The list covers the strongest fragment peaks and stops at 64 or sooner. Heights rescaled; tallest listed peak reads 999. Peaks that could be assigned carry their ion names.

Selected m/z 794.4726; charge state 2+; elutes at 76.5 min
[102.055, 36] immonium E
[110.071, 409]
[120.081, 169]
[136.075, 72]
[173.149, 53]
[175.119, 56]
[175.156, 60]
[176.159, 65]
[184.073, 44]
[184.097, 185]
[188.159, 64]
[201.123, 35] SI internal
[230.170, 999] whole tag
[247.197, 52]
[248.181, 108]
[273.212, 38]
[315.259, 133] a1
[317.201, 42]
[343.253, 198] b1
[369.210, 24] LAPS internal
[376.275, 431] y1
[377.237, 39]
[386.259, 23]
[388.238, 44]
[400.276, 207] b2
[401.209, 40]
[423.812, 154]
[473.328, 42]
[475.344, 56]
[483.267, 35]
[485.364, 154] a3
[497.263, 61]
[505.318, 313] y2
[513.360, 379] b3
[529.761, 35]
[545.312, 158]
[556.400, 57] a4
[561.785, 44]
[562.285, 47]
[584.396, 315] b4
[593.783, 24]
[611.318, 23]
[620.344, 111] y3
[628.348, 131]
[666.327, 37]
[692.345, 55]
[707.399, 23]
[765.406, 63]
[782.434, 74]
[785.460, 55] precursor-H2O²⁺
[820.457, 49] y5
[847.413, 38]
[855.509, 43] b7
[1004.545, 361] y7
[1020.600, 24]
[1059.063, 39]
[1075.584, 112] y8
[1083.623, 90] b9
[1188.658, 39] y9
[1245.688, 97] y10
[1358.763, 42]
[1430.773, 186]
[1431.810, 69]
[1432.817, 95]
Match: (tmt)-LGLAPSSIDEK(tmt)
ID confidence: 0.99
Lower-ranked matches: none in contention
Modified residues: a TMT 6/10/11-plex tag on the N-terminus and a TMT 6/10/11-plex tag on K11
Formula: C65[13C]8H124N14[15N]2O22
Precursor mass error: +1.3 ppm
Explained intensity: 58%
Backbone bonds with an ion: 9 of 10
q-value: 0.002
Source protein: Calmodulin (PF3D7_1246400, Q8I4W8)
Species: Plasmodium falciparum
Precursor neutral mass: 1586.931 Da
Order taken from the database: P5-S6

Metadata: This one is from Plasmodium falciparum. Conditions of this sample: material: schizont-infected erythrocytes; genotype: PfAIP-2xFKBP-GFP with mCherry-FRB-BirA* ligase; extract: streptavidin enrichment of biotinylated proteins; method: TMT labelling, nanoLC-MS/MS Q Exactive Plus, positive DDA; mixed samples: rapalog-treated and untreated. Protein digestion was performed with trypsin.